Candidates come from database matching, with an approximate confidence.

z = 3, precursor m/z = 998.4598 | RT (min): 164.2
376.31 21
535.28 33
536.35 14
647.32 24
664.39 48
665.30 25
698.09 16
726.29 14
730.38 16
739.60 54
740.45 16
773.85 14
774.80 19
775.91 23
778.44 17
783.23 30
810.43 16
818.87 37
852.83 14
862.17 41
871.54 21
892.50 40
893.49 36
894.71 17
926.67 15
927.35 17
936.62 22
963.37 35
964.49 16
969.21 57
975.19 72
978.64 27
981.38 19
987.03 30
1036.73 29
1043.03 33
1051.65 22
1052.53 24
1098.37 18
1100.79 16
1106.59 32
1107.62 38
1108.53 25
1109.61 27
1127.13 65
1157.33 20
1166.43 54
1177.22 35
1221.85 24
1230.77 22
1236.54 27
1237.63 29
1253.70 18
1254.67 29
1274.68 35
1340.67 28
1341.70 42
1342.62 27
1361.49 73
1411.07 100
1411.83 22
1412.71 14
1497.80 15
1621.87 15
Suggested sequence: (+229.16)-C(+57.02)EQSTQGSEGTTSASFDVDIENFVR (99%)
PTMs: a TMT 6/10/11-plex tag on the N-terminus and carbamidomethylation on C1
Error: +0.6 ppm
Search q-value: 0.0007
From protein: Homeobox protein PKNOX1 (PKNOX1, P55347)
Location: 74-98
Interpreted peaks: 535.28 y4 | 536.35 y4 13C | 647.32 b3 | 664.39 y5 | 665.30 y5 13C | 739.60 b12-H2O 2+ | 862.17 b15-H2O 2+ | 892.50 y7 | 963.37 b6 | 964.49 b6 13C | 978.64 y18-H2O 2+ | 1051.65 b18 2+ | 1106.59 y9 | 1107.62 b8 | 1108.53 b8 13C | 1236.54 b9 | 1253.70 y10 | 1340.67 y11

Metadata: Material from Homo sapiens was analysed. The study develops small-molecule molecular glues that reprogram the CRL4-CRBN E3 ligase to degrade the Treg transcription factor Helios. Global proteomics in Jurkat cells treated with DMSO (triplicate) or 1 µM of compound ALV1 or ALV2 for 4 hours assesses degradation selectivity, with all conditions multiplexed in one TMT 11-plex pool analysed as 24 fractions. Sample conditions: run type: fraction series; strain: Jurkat; material: cells; health: T-cell acute lymphoblastic leukemia cell line; time: 4 hours; tmt channels: vehicle (DMSO) x3, ALV1 1 µM, ALV2 1 µM; fraction: 24. The proteins were cleaved with trypsin. Spectra were acquired by CID fragmentation; the instrument was Orbitrap Fusion Lumos. The fragment scans are low resolution (about ±0.5 m/z).